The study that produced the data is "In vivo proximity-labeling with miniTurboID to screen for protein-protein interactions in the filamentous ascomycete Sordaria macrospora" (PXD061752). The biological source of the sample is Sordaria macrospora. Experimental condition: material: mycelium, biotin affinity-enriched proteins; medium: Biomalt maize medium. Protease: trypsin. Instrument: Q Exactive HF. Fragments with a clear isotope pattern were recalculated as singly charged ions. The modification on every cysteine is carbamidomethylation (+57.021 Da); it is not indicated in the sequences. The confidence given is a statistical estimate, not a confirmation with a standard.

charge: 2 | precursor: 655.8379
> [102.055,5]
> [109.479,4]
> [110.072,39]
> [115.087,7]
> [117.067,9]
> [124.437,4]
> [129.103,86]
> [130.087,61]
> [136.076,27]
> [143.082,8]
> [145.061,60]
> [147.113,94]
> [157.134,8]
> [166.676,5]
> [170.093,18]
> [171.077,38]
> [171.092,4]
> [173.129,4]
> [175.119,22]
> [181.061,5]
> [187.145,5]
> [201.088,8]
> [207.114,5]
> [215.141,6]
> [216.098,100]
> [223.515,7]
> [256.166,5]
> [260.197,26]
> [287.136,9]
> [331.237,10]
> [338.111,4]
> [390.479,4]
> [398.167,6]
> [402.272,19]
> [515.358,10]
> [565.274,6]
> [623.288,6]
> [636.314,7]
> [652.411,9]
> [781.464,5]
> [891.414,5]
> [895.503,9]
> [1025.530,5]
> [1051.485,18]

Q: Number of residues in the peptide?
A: The peptide has 13 residues.

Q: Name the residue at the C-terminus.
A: The residue is lysine (K).

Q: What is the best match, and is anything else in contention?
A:
  SGAAENEHLAAIK (99%)

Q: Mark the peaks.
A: E immonium at 102.055; H immonium at 110.072; internal AA-CO at 115.087; a2 at 117.067; y1-H2O at 129.103; y1-NH3 at 130.087; internal AA at 143.082; b2 at 145.061; y1 at 147.113; internal AE at 201.088; b3 at 216.098; internal LAA at 256.166; y2 at 260.197; b4 at 287.136; y3 at 331.237; b5-H2O at 398.167; y4 at 402.272; y5 at 515.358; y6 at 652.411; y7 at 781.464; y8 at 895.503; b11 at 1051.485

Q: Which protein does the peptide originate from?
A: Peroxisomal hydratase-dehydrogenase-epimerase (SMACR_09269, A0A8S8ZHD1), residues 604 to 616.